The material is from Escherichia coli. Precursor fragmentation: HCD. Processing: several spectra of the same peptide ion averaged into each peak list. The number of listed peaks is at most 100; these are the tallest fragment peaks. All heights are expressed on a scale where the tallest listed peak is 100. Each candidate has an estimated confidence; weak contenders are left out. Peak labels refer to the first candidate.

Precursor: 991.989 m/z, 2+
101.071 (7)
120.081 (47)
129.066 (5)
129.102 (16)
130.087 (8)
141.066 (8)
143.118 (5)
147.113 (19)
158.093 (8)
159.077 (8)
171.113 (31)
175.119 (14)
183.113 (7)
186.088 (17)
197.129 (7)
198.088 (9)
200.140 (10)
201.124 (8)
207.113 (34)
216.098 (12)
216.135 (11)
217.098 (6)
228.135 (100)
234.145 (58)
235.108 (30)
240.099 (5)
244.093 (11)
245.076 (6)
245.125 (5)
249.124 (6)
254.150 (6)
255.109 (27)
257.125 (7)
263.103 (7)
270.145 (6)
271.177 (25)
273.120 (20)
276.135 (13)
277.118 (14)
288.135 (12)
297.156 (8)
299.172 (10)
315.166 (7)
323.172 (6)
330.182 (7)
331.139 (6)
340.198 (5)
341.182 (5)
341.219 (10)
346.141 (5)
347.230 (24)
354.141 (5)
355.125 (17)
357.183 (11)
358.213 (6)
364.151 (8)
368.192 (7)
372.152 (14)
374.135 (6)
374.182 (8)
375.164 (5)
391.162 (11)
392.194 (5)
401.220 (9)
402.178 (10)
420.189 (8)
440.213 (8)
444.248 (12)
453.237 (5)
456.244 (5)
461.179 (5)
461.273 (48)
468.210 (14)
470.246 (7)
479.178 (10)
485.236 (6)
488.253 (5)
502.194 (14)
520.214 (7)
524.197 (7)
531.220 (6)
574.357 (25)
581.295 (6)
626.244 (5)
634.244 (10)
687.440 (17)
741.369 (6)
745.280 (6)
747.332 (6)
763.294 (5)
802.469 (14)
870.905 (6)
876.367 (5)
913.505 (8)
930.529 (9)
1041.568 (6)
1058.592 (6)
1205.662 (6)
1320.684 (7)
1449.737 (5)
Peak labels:
- y1 +K, 147.113
- y2 +S, 234.145
- y3 +L, 347.230
- y4 +N, 461.273
- y5 +L, 574.357
- y6 +L, 687.440
- y7 +D, 802.469
- y8 +Q, 930.529
- b2 +IG, 171.113
- b3 +G, 228.135
- b4 +A, 299.172
- y1-H2O, 129.102
- y1-NH3, 130.087
- y2-H2O, 216.135
- y4-NH3, 444.248
- y8-NH3, 913.505
- y9-H2O, 1041.568
- b5-H2O, 368.192
- a2, 143.118
- a3, 200.140
- a4, 271.177
- internal GGA, 186.088
- internal GAS-H2O, 198.088
- internal GAS, 216.098
- internal GGAS, 273.120
- internal NLS-H2O, 297.156
- internal NLS, 315.166
- internal LLN, 341.219
- internal SFE-H2O, 346.141
- internal QDL, 357.183
- internal SFE, 364.151
- internal DLLN, 456.244
- internal SFED, 479.178
- immonium Q, 101.071
- immonium F, 120.081
Peptide call: IGGASFEDFQ[Deamidated]QDLLNLSK (0.95) or IGGASFEDFQQ[Deamidated]DLLNLSK (0.05)
Localization is not certain.
Explained intensity: 54%; From protein: Glutamate synthase [NADPH] large chain (gltB, P09831); Location: 752-769; Protein's organism: Escherichia coli; Residues the ladder does not order: I1-G2, S5-Q10